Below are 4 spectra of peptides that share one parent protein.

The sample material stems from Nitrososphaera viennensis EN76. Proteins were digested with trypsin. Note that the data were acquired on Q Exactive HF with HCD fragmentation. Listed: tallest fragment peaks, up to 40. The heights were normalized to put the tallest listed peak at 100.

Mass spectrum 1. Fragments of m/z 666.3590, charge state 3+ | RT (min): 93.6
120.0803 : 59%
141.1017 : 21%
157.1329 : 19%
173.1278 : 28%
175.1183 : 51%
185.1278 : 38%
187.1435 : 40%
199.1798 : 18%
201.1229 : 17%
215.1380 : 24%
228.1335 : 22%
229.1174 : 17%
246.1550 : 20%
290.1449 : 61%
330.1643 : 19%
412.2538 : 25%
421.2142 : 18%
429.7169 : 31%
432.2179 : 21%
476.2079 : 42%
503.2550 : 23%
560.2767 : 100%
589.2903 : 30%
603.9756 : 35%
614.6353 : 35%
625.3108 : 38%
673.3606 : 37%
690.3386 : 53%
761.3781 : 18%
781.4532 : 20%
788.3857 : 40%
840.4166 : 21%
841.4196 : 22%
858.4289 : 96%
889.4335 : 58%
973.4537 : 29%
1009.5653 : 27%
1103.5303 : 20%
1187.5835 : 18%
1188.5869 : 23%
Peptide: ILNGGLAAALDVTDLGAGEAR
Estimated probability: 99%
Next best: none
Peak assignments:
y6 560.2767
y9 889.4335
y1 175.1183
y8 788.3857
y7 673.3606
b11 1009.5653
y5 503.2550
internal-GGL 228.1335
y4 432.2179
b9 781.4532
y11 1103.5303
y2 246.1550
internal-TDL 330.1643
a2 199.1798
Likely co-fragmented peptide: IAINLGSSSTVGATSITLDPATIADDR, 4+, precursor 665.60. Ions: b2 185.1278, y2 290.1449, b4 412.2538, y4 476.2079, y5 589.2903, y6 690.3386, y7 761.3781, y8 858.4289, y9 973.4537, y11 1187.5835

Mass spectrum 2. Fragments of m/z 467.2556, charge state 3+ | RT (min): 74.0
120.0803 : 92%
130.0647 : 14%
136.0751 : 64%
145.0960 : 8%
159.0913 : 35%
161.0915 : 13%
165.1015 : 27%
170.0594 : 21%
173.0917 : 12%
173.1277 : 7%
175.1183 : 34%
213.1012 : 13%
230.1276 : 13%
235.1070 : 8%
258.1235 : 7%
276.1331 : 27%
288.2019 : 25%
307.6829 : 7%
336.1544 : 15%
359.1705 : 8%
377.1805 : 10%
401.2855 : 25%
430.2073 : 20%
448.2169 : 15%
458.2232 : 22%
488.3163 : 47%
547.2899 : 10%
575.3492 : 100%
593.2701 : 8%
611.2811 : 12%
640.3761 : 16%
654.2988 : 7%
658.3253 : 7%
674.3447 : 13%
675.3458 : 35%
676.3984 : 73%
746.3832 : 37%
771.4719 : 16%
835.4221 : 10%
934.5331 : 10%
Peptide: FQTAYLTSSLIR
Estimated probability: 99%
Next best: none
Peak assignments:
y5 575.3492
Imm-F 120.0803
y6 676.3984
Imm-Y 136.0751
y4 488.3163
y1 175.1183
b2 276.1331
y3 401.2855
y2 288.2019
b4-H2O 430.2073
y7-H2O 771.4719
b4 448.2169
internal-TAY 336.1544
b5 611.2811
internal-TA 173.0917
y8-H2O 934.5331
b3 377.1805
internal-TA-CO 145.0960
internal-AY 235.1070
b3-H2O 359.1705
b5-H2O 593.2701
b2-H2O 258.1235

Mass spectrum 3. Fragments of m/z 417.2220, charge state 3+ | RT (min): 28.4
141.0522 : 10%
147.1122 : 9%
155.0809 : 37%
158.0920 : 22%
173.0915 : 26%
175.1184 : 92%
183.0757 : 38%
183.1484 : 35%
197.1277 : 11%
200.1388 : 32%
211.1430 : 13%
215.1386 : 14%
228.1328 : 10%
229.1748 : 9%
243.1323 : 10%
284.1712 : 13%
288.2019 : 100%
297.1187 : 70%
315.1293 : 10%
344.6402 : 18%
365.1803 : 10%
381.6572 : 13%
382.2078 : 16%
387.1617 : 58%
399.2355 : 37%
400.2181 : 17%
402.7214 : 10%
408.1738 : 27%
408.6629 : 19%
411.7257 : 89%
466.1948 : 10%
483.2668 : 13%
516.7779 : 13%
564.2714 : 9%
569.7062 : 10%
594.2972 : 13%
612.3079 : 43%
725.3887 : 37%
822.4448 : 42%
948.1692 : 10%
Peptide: EANLPLEQAHK
Estimated probability: 99%
Next best: none
Peak assignments:
y7++ 411.7257
b3-H2O 297.1187
y5 612.3079
y7 822.4448
b2-H2O 183.0757
y6 725.3887
a2 173.0915
y2 284.1712
y4 483.2668
y9-NH3++ 516.7779
y5-H2O 594.2972
y7-H2O++ 402.7214
b3 315.1293
y1 147.1122

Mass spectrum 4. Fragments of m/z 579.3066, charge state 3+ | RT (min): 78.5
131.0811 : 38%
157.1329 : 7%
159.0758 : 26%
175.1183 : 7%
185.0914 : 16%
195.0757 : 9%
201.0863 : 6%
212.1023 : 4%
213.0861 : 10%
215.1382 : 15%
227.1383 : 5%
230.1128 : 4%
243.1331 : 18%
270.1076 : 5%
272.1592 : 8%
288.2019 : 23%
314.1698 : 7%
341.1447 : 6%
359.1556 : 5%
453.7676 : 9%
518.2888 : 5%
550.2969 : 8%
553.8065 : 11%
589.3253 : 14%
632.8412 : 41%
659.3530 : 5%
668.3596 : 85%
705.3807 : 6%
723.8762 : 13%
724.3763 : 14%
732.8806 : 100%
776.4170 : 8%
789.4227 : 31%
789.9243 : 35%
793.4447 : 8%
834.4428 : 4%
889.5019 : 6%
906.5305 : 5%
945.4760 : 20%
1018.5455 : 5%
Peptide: SAIEASAAELAFFRPR
Estimated probability: 99%
Next best: none
Peak assignments:
b14++ 732.8806
y12++ 668.3596
y11++ 632.8412
a2 131.0811
y14++ 13C 789.9243
y14++ 789.4227
b2 159.0758
internal-IE 243.1331
internal-IE-CO 215.1382
b14-H2O++ 13C 724.3763
y10++ 589.3253
b14-H2O++ 723.8762
y9++ 553.8065
y7++ 453.7676
b3 272.1592
y6-NH3 776.4170
y6 793.4447
y15+++ 550.2969
y1 175.1183
internal-AIE 314.1698
internal-EA 201.0863
y5-NH3 705.3807
y7-NH3 889.5019
y8-NH3 1018.5455
y12-H2O++ 659.3530
internal-EASA 359.1556
y7 906.5305
y8++ 518.2888
internal-ASA-H2O 212.1023
internal-ASA 230.1128

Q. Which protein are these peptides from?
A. Putative anaerobic ribonucleoside-triphosphate reductase (NVIE_020280, A0A060HM85).

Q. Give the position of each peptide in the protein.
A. EANLPLEQAHK (147-157), FQTAYLTSSLIR (169-180), ILNGGLAAALDVTDLGAGEAR (641-661), SAIEASAAELAFFRPR (662-677).

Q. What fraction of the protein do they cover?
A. Coverage by residue: 60 of 711 (8%).